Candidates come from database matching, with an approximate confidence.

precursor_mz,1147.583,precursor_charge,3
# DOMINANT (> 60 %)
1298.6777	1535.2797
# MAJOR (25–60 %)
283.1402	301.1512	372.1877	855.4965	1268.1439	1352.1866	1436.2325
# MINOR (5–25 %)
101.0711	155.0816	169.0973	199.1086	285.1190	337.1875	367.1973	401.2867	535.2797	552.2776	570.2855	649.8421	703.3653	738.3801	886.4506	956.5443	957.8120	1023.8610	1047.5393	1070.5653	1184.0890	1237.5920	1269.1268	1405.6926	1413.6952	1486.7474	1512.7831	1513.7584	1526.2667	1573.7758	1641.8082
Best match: ATQAPTPAPAPAPEEKEIEVDPMNTPIEDLLR, 0.90
Calculated monoisotopic mass: 3439.7181 Da | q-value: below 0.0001 | Protein match: Cell division protein FtsZ (ftsZ, F0RDT7) | Organism: Cellulophaga lytica
Peaks accounted for: 1298.6777 y(11) | 1535.2797 y(28)++ | 1436.2325 y(26)++ | 1352.1866 y(24)++ | 372.1877 b(4) | 301.1512 b(3) | 283.1402 b(3)-H2O | 855.4965 y(7) | 1268.1439 y(22)++ | 101.0711 imm. Q | 1413.6952 y(12) | 738.3801 b(8) | 367.1973 int. APTP | 649.8421 y(11)++ | 570.2855 b(6) | 1184.0890 y(20)++ | 956.5443 y(8) | 1070.5653 y(9) | 1512.7831 y(13) | 155.0816 b(2)-H2O | 1486.7474 y(27)++ | 401.2867 y(3) | 1641.8082 y(14) | 552.2776 b(6)-H2O | 1526.2667 y(28)-H2O++ | 337.1875 int. PAPA | 169.0973 int. AP | 1047.5393 y(29)+++ | 199.1086 int. PT

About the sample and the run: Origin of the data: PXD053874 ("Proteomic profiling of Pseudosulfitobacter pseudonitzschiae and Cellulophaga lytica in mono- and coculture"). The study covers Cellulophaga lytica and Pseudosulfitobacter pseudonitzschiae. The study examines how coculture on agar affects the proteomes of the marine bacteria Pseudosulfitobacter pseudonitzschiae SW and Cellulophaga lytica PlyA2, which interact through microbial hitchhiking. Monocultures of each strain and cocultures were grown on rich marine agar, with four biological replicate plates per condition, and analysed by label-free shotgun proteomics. The peptides result from digestion with trypsin. Run on Orbitrap Exploris 480, fragmented with HCD.